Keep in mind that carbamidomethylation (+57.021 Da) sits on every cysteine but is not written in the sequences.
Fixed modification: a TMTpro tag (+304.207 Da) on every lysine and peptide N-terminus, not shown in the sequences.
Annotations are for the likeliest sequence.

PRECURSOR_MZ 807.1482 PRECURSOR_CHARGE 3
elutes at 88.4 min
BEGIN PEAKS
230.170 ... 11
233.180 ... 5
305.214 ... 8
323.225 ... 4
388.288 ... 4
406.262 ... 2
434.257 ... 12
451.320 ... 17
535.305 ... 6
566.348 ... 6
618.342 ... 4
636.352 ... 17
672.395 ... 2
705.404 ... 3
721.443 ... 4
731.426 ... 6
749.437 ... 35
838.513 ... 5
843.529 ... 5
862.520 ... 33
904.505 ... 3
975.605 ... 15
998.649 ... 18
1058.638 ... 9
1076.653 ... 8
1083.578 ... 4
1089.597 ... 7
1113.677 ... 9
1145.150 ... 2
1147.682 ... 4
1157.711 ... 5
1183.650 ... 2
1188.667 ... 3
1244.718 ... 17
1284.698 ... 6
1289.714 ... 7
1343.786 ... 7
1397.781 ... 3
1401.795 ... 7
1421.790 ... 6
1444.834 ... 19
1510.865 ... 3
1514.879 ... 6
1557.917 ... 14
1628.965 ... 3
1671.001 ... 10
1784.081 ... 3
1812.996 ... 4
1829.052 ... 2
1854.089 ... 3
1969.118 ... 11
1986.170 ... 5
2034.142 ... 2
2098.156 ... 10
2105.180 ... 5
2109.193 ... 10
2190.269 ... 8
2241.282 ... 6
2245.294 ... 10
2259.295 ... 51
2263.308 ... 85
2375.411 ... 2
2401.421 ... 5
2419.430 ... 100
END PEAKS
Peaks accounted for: 451.320 (y1 +K), 566.348 (y2 +D), 998.649 (y3 +K), 1113.677 (y4 +D), 1244.718 (y5 +M), 1343.786 (y6 +V), 672.395 (y6^2+), 1444.834 (y7 +T), 1557.917 (y8 +I), 1671.001 (y9 +I), 1784.081 (y10 +I), 1986.170 (y12 +TT), 434.257 (b1 +E), 535.305 (b2 +T), 636.352 (b3 +T), 749.437 (b4 +I), 862.520 (b5 +I), 975.605 (b6 +I), 1076.653 (b7 +T), 1421.790 (b10 +VMD), 1854.089 (b11 +K), 1969.118 (b12 +D), 618.342 (b3-H2O), 731.426 (b4-H2O), 1058.638 (b7-H2O), 1157.711 (b8-H2O), 406.262 (a1), 721.443 (a4), 2419.430 (precursor), 305.214 (tag ion)
Sequences that fit:
1. ETTIIITVMDKDK [0.99]
Elemental formula: C89[13C]21H190N18[15N]6O32S | Calculated mass: 2418.4225 Da | Matched intensity: 58% | Bond coverage: 12 of 12 | Protein: Synaptotagmin-7 (Syt7, Q62747) | Species: Rattus norvegicus | Precursor neutral mass: 2418.423 Da

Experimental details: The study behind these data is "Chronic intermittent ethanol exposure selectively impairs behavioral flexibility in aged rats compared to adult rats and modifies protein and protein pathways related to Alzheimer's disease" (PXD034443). Species of origin: Rattus norvegicus. Sample conditions: material: hippocampus; time: young adult (8 weeks old at start); tmt mix: ethanol gavage and water gavage rats; fraction: 9. Peptides were generated by digestion with trypsin. Instrument: Q Exactive HF.